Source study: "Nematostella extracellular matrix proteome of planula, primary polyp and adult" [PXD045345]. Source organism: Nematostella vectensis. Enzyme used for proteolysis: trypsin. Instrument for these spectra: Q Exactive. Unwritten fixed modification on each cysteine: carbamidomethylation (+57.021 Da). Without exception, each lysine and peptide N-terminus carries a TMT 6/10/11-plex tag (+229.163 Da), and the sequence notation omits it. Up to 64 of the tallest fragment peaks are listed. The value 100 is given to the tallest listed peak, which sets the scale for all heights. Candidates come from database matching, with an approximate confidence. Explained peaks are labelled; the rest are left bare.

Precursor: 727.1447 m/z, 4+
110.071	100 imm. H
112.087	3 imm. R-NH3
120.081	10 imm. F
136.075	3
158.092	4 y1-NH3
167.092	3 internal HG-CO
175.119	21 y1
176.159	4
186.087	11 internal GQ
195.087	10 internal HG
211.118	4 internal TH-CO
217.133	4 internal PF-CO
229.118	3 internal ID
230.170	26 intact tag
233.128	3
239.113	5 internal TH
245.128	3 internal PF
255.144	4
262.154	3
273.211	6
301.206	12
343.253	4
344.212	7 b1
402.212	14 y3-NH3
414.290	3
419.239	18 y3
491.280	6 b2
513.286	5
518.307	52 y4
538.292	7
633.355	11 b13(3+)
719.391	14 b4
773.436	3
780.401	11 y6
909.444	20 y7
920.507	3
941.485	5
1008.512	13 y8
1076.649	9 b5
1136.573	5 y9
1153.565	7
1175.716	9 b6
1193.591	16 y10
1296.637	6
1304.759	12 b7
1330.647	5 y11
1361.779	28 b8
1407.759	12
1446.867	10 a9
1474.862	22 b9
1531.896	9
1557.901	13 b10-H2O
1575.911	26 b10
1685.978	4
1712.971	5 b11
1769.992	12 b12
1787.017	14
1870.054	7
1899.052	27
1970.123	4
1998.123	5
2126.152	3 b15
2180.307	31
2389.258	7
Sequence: NFIDKVEGITHGQVEFDVPFR
Certainty: 99%
Chemical formula: C128[13C]8H207N31[15N]2O37 | Error: -1.5 ppm | Share of listed intensity explained: 73% | Bonds covered: 17 of 20 | Measured neutral mass: 2904.550 Da | Order not shown by the fragments: I3-D4, F16-D17, P19-F20